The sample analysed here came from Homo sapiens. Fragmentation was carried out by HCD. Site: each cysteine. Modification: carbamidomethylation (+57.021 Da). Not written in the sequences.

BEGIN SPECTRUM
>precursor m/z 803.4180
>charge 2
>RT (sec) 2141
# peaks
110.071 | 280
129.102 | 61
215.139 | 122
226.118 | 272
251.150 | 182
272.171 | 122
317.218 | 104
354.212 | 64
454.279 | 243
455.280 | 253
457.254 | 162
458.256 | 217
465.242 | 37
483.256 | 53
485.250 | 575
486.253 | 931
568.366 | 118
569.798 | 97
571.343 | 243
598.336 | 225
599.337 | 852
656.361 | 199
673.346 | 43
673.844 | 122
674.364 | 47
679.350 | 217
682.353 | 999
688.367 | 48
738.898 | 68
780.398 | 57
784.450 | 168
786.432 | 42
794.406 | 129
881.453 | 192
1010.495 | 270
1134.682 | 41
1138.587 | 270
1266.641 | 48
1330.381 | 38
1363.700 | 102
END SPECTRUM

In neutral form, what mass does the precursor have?
From (m/z − 1.00728) × 2 we get 1604.821 Da.

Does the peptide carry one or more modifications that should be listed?
Modifications to report: none.

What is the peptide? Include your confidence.
EIPQKETTPFYPR (99%)

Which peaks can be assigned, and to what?
272.171: y2
679.350: y5
780.398: y6
881.453: y7
1010.495: y8
1138.587: y9
569.798: y9^2
1266.641: y10
1363.700: y11
682.353: y11^2
738.898: y12^2
673.346: y11-H2O^2
673.844: y11-NH3^2
215.139: a2
794.406: precursor-H2O^2
354.212: internal PQK
483.256: internal PQKE